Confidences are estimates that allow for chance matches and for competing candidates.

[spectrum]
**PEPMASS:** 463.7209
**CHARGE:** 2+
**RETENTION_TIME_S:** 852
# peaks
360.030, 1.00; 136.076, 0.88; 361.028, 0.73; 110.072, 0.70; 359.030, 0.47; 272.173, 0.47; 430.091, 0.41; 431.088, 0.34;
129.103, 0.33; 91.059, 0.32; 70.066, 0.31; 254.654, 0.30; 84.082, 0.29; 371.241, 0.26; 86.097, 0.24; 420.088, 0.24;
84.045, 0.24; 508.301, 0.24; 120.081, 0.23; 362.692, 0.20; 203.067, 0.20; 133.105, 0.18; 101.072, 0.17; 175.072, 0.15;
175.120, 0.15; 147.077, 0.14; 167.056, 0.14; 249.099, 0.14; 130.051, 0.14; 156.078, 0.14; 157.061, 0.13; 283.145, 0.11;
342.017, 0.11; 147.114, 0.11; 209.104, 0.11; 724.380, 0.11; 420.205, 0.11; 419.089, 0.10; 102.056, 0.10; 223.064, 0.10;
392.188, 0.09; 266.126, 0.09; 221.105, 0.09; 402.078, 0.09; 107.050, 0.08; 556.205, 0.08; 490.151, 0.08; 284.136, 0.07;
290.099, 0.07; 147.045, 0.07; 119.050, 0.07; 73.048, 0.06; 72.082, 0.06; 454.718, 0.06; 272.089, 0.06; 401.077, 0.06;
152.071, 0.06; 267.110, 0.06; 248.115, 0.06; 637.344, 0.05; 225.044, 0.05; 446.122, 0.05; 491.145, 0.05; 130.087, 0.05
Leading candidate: SDSEHVPR 99%
Modified residues: none
Chemical formula: C37H59N13O15
Explained intensity: 31%
Bond coverage: 7 of 7
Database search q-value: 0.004
From protein: Kinectin (Ktn1, Q61595)
Location: 75-82
Measured neutral mass: 925.427 Da
Specificity: one end was not made by the enzyme
Marked peaks: 70.066 imm. P; 72.082 imm. V; 84.045 imm. E-H2O; 102.056 imm. E; 110.072 imm. H; 175.072 a2; 175.120 y1; 203.067 b2; 254.654 y4^2; 272.089 b3-H2O; 272.173 y2; 290.099 b3; 362.692 y6^2; 371.241 y3; 420.205 y7^2; 454.718 prec-H2O^2; 508.301 y4; 556.205 b5; 637.344 y5; 724.380 y6

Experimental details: Sampled organism(s): Mus musculus. Experimental condition: strain: B16F10; material: cells; genotype: stable expression of TurboID-MFN2; extract: streptavidin pull-down of biotinylated proteins. For digestion, trypsin was used. Acquisition: HCD on Q Exactive.